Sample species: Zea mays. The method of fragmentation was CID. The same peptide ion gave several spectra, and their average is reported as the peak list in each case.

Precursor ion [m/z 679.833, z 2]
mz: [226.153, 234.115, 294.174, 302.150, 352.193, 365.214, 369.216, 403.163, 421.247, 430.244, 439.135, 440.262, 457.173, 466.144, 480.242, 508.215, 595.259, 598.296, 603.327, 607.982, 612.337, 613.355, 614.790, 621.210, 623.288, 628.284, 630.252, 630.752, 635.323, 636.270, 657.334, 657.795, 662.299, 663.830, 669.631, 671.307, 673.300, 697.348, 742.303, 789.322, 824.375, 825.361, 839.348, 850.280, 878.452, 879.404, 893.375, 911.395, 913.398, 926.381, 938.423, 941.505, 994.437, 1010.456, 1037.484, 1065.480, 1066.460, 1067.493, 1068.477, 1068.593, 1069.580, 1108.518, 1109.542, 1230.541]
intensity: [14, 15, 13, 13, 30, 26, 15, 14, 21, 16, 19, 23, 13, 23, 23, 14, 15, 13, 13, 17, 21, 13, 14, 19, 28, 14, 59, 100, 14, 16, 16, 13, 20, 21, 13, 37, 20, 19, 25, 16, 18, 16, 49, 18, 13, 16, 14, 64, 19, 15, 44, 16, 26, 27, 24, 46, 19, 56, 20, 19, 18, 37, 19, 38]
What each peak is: y8 (911.40), y10 (1067.49), b10 (1065.48), y11 (1230.54), parent-NH3(2+) (671.31), y9 (1010.46), b9 (994.44), y3 (365.21), a10 (1037.48), y4 (480.24), y7 (824.38), b8 (879.40), b4-H2O (430.24), y5 (595.26), y8-H2O (893.38), y2 (294.17)
Candidate: KYGVSTQDDAFK
Chance of being right: 99%
Could also be: nothing close
Mods: none | Molecular formula: C60H91N15O21 | Theoretical neutral mass: 1357.6514 Da | Explained intensity: 31% | Residues whose order the peaks leave open: T6-Q7, F11-K12